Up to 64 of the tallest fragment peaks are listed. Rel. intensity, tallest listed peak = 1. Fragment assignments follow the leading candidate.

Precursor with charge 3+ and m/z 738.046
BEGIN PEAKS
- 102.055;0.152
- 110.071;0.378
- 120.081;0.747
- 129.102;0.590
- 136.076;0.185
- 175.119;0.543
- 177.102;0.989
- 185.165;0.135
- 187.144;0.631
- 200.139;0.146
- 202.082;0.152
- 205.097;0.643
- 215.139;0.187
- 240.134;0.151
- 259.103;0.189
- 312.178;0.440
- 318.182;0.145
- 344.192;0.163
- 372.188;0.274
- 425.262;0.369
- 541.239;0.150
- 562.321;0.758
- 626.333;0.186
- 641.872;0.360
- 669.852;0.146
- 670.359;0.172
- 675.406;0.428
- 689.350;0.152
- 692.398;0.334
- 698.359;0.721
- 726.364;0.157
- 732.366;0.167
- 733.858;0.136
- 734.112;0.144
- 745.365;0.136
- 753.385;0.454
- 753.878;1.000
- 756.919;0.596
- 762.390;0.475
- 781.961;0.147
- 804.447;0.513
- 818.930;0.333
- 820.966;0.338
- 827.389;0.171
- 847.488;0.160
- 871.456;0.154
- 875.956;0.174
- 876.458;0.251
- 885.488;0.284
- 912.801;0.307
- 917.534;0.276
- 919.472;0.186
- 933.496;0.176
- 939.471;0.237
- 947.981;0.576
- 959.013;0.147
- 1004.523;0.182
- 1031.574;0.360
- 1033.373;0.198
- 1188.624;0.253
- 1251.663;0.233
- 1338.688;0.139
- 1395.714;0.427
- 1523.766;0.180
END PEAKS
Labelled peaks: y1 = 175.119 | y2 = 312.178 | y3 = 425.262 | y4 = 562.321 | y5 = 675.406 | y6 = 804.447 | y7 = 917.534 | y8 = 1031.574 | y10 = 1251.663 | y10(2+) = 626.333 | y11 = 1338.688 | y11(2+) = 669.852 | y12 = 1395.714 | y12(2+) = 698.359 | y13 = 1523.766 | y13(2+) = 762.390 | y14(2+) = 818.930 | y15(2+) = 875.956 | y16(2+) = 919.472 | y17(2+) = 947.981 | y18(2+) = 1004.523 | b2 = 205.097 | b3 = 318.182 | y13-H2O(2+) = 753.385 | y13-NH3(2+) = 753.878 | y17-NH3(2+) = 939.471 | a2 = 177.102 | precursor-NH3(3+) = 732.366 | int SN = 202.082 | int GSN = 259.103 | int LGSN = 372.188 | Imm-E = 102.055 | Imm-H = 110.071 | Imm-F = 120.081 | Imm-Y = 136.076 | y11(2+) 13C = 670.359 | y15(2+) 13C = 876.458
Ranking:
* GFLGSNIQGSGYNLEIHLHR (confidence 99%)
Mods: none
Monoisotopic mass: 2211.1185 Da
Explained intensity: 68%
Backbone bonds with an ion: 17 of 19
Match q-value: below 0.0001
Protein's organism: Akkermansia muciniphila
Observed mass: 2211.116 Da
Order not shown by the fragments: G1-F2, G11-Y12

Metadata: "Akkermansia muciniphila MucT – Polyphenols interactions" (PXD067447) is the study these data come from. Species: Akkermansia muciniphila ATCC BAA-835. Sample details: strain: MucT (ATCC BAA-835); material: cells; medium: basal medium; treatment: vehicle control; time: 21 h. Enzymatic digestion was performed using trypsin. Peptides were fragmented with HCD and the spectra were recorded on Orbitrap Exploris 480.